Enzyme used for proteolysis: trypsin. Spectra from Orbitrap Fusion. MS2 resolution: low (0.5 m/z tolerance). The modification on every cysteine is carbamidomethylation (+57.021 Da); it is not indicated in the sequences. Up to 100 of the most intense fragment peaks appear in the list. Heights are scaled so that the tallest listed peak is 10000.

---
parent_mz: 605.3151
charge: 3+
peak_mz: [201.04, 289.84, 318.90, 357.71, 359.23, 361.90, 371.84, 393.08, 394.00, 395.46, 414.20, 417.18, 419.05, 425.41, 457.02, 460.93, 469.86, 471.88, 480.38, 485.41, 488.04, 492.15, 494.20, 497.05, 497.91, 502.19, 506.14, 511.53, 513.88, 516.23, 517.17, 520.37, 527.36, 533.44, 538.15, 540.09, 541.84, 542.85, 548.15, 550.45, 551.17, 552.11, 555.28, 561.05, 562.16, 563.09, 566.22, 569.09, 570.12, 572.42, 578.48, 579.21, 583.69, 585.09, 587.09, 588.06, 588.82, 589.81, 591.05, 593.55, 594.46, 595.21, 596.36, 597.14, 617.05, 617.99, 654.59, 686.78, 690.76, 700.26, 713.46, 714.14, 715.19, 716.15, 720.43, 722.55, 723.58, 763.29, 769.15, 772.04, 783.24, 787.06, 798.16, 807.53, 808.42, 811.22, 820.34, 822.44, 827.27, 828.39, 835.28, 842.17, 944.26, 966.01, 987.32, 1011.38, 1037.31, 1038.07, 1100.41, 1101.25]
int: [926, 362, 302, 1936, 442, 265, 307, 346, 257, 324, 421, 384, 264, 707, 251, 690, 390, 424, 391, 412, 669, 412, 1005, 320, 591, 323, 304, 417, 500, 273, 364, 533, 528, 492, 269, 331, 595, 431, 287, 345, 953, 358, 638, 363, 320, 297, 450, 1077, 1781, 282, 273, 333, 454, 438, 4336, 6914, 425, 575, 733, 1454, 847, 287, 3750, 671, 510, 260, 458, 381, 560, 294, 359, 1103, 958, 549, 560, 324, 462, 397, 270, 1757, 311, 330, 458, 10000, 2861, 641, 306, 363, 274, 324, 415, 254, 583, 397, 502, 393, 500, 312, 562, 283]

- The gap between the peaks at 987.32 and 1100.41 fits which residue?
  They sit 113.09 apart, and that matches leucine or isoleucine (L/I) (residue mass 113.08).

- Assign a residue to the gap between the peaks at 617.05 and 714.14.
  Gap: 97.09 | Match: proline (P) | Residue mass: 97.05

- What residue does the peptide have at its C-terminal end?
  R, that is, arginine.

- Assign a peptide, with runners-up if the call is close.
  TVAYTNHTVLPEALER (90%)

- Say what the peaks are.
  b2+ 201.04
y6++ 357.71
y4+ 488.04
b9++ 494.20
b10++ 551.17
y5+ 617.05
y5+ 13C 617.99
y6+ 714.14
y13++ 772.04
y14++ 807.53
y7+ 827.27
b9+ 987.32
b10+ 1100.41
b10+ 13C 1101.25